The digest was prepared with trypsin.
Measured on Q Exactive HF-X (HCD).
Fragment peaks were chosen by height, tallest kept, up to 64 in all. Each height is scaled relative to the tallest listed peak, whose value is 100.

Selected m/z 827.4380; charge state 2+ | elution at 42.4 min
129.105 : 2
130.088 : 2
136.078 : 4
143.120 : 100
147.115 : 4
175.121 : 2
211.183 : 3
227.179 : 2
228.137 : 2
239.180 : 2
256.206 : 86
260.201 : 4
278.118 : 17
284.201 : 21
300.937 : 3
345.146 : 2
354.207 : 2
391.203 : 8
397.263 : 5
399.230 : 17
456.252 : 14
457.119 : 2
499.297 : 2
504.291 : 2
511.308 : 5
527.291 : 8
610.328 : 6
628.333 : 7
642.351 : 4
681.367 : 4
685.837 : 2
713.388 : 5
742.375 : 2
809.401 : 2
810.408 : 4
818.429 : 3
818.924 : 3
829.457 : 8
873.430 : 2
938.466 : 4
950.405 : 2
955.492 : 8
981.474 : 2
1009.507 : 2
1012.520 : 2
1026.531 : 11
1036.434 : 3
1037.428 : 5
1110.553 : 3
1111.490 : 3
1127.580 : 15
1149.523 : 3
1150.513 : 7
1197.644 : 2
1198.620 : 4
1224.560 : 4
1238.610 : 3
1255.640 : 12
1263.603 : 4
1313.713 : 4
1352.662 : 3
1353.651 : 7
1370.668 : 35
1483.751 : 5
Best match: (cam)-IIDGATAQNAMNHIK
Assignment confidence: probable
Elemental formula: C69H116N22O23S
Calculated monoisotopic mass: 1652.8304 Da
Precursor error: +18.7 ppm
Intensity explained: 81%
Bonds covered: 13 of 14
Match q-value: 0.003
Order not shown by the fragments: Q8-N9
Identified fragments: 143.120: a(1) | 256.206: a(2) | 1370.668: y(13) | 284.201: b(2) | 399.230: b(3) | 1127.580: y(10) | 456.252: b(4) | 1255.640: y(12) | 1026.531: y(9) | 527.291: b(5) | 955.492: y(8) | 1353.651: y(13)-NH3 | 628.333: b(6) | 610.328: b(6)-H2O | 397.263: y(3) | 1483.751: y(14) | 511.308: y(4) | 713.388: y(6) | 1198.620: y(11) | 147.115: y(1) | 810.408: b(8)-NH3 | 642.351: y(5) | 681.367: b(7)-H2O | 938.466: y(8)-NH3 | 260.201: y(2) | 818.924: precursor-NH3 2+ | 1352.662: y(13)-H2O | 1110.553: y(10)-NH3 | 1238.610: y(12)-NH3 | 818.429: precursor-H2O 2+ | 685.837: y(13) 2+ | 499.297: a(5) | 129.105: y(1)-H2O | 742.375: y(14) 2+ | 1012.520: b(10) | 130.088: y(1)-NH3 | 1009.507: y(9)-NH3 | 345.146: internal-DGAT